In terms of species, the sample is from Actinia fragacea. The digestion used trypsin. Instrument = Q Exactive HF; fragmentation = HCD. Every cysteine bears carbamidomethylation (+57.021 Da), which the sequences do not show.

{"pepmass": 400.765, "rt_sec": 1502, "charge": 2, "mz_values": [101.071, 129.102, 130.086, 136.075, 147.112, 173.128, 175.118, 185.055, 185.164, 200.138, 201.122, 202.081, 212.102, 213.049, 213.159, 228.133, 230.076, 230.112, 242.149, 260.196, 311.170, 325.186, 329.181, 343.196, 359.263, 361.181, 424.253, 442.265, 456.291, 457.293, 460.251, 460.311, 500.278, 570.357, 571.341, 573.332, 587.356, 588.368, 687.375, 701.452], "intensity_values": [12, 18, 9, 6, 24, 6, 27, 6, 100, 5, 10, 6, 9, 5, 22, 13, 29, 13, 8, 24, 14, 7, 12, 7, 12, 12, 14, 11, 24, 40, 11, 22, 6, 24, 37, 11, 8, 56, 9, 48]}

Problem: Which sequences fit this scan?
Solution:
* VLQTVLK	firm

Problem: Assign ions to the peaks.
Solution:
Imm-Q	101.07
y1-H2O	129.10
y1-NH3	130.09
y1	147.11
int(TV-CO)	173.13
a2	185.16
int(TV)	201.12
int(QT-H2O)	212.10
b2	213.16
int(QT)	230.11
int(LQ)	242.15
y2	260.20
int(QTV-H2O)	311.17
int(LQT-H2O)	325.19
int(QTV)	329.18
int(LQT)	343.20
y3	359.26
b4-H2O	424.25
b4	442.27
y4	460.31
y5-H2O	570.36
y5-NH3	571.34
y5	588.37
y6	701.45

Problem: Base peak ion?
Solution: m/z 185.164 corresponds to a2, i.e. the first 2 residues (VL), charge 1+, minus CO.

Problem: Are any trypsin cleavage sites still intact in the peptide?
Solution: Count: 0.

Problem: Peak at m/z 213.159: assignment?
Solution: m/z 213.159 corresponds to b2, i.e. the first 2 residues (VL), charge 1+.